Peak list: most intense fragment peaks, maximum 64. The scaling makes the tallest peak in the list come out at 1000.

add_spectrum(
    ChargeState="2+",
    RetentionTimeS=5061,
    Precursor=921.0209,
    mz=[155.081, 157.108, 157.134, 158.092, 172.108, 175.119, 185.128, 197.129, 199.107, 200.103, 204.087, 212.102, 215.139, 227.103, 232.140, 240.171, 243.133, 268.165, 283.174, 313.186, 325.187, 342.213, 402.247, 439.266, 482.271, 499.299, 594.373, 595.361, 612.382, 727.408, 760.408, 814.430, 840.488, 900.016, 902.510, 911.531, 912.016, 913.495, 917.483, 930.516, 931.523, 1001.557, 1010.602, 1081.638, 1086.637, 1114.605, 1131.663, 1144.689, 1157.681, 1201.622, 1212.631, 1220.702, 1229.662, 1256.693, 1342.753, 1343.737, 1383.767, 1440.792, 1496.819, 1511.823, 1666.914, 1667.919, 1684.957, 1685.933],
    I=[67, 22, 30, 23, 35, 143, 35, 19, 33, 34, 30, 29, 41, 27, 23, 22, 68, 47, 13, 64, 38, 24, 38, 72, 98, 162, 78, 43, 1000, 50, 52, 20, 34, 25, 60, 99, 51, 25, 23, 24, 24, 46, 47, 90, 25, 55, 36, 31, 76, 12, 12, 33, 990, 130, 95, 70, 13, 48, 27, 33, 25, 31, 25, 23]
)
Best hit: LAQAGYRAVAIDLPGLGR (secure, 99%)
Modified residues: none; Calculated monoisotopic mass: 1840.0319 Da; Matched intensity: 78%; Backbone bonds with an ion: 13 of 17; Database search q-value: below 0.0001; Precursor neutral mass: 1840.027 Da; Order not shown by the fragments: L1-A2, A4-R7
Marked peaks: 612.38 -> y6; 1229.66 -> b12; 499.30 -> y5; 175.12 -> y1; 911.53 -> y9; 482.27 -> y5-NH3; 1342.75 -> b13; 1081.64 -> y11; 155.08 -> internal-PG; 313.19 -> b3; 760.41 -> b7; 912.02 -> parent-H2O++; 727.41 -> y7; 1440.79 -> y14-NH3; 268.17 -> internal-LPG; 1010.60 -> y10; 1001.56 -> b10; 595.36 -> y6-NH3; 325.19 -> internal-PGLG; 402.25 -> y4; 185.13 -> b2; 172.11 -> internal-AQ-CO; 200.10 -> internal-AQ; 840.49 -> y8; 1511.82 -> y15-NH3; 1220.70 -> y12-NH3; 1667.92 -> b17 M+1; 157.13 -> a2; 1496.82 -> b15; 1666.91 -> b17; 913.50 -> b9-NH3; 931.52 -> b9 M+1; 930.52 -> b9; 232.14 -> y2; 158.09 -> y1-NH3; 157.11 -> y1-H2O; 1383.77 -> y13-NH3; 1212.63 -> b12-NH3

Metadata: This one is from Equus caballus. Cleavage enzyme: trypsin. The data were collected using HCD fragmentation.